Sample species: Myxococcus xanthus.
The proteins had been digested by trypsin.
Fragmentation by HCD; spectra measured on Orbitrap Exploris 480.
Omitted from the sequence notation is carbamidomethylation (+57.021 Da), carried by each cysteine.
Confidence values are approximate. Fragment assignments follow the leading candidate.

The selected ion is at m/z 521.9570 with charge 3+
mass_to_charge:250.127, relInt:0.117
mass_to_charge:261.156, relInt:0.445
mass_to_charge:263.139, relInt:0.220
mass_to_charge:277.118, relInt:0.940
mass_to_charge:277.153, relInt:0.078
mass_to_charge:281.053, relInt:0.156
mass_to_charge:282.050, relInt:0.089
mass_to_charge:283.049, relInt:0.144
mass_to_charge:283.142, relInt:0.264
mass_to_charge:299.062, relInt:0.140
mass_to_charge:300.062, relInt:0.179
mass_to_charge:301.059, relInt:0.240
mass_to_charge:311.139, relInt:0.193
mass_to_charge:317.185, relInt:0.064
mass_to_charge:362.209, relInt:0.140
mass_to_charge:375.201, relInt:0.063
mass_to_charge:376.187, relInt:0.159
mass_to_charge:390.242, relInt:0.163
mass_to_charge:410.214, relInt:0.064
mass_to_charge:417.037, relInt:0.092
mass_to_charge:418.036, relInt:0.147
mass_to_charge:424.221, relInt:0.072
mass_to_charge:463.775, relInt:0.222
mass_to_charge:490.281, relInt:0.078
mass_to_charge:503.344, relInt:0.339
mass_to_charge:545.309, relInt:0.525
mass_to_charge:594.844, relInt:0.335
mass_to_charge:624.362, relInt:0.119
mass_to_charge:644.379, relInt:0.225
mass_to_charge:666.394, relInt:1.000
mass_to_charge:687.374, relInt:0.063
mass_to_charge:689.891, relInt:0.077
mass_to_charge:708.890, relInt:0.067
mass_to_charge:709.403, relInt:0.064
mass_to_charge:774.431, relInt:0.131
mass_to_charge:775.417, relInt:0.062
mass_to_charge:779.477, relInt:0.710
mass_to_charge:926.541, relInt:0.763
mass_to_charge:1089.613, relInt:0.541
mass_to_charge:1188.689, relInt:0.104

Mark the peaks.
| m/z | ion |
|---|---|
| 263.139 | internal VY |
| 277.118 | b2 |
| 277.153 | internal LY |
| 283.142 | internal YF-CO |
| 311.139 | internal YF |
| 362.209 | internal VVY |
| 376.187 | b3 |
| 390.242 | y6²⁺ |
| 424.221 | internal YFL |
| 463.775 | y7²⁺ |
| 545.309 | y8²⁺ |
| 594.844 | y9²⁺ |
| 644.379 | y10²⁺ |
| 666.394 | y5 |
| 708.890 | y11²⁺ |
| 779.477 | y6 |
| 926.541 | y7 |
| 1089.613 | y8 |
| 1188.689 | y9 |

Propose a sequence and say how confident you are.
* FEVVYFLYSLKR - confident, 99%

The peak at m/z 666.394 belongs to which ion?
Assignment for m/z 666.394: y5, i.e. the last 5 residues (YSLKR), charge 1+.

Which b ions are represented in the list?
b2 and b3.